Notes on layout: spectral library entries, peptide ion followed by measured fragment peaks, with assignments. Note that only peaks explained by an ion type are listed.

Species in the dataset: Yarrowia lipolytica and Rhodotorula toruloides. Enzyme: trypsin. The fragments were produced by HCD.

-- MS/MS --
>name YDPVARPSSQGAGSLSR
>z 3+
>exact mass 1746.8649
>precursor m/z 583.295
136.075 ... 1310 [immonium Y]
169.133 ... 948 [int. PV-CO]
175.119 ... 206 [y1]
197.128 ... 368 [int. PV]
251.103 ... 1070 [a2]
279.098 ... 858 [b2]
424.267 ... 155 [int. PVAR]
490.599 ... 8241 [y15+++]
519.289 ... 1065 [y5]
523.765 ... 180 [y11++]
590.327 ... 302 [y6]
601.815 ... 392 [y12++]
628.822 ... 347 [y13-NH3++]
637.335 ... 4489 [y13++]
647.348 ... 1011 [y7]
678.355 ... 199 [y14-NH3++]
686.868 ... 2445 [y14++]
726.388 ... 204 [y15-H2O++]
726.882 ... 344 [y15-NH3++]
735.395 ... 9999 [y15++]
792.907 ... 804 [y16++]
1046.523 ... 338 [y11]
How sure: 99%

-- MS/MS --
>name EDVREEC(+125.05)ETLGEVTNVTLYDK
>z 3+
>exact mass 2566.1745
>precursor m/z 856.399
129.101 ... 1442 [y1-H2O]
136.075 ... 1624 [immonium Y]
187.070 ... 1574 [int. GE]
262.139 ... 2338 [y2]
425.201 ... 3949 [y3]
599.740 ... 2555 [b9-H2O++]
608.739 ... 3416 [b9++]
639.335 ... 5061 [y5]
738.398 ... 3235 [y6]
758.327 ... 2398 [b6]
852.444 ... 5404 [y7]
953.488 ... 9999 [y8]
1052.549 ... 6092 [y9]
1181.596 ... 3149 [y10]
1198.464 ... 4042 [b9-H2O]
1199.462 ... 4197 [b9-H2O M+1]
1216.473 ... 7221 [b9]
1238.621 ... 6897 [y11]
How sure: 99%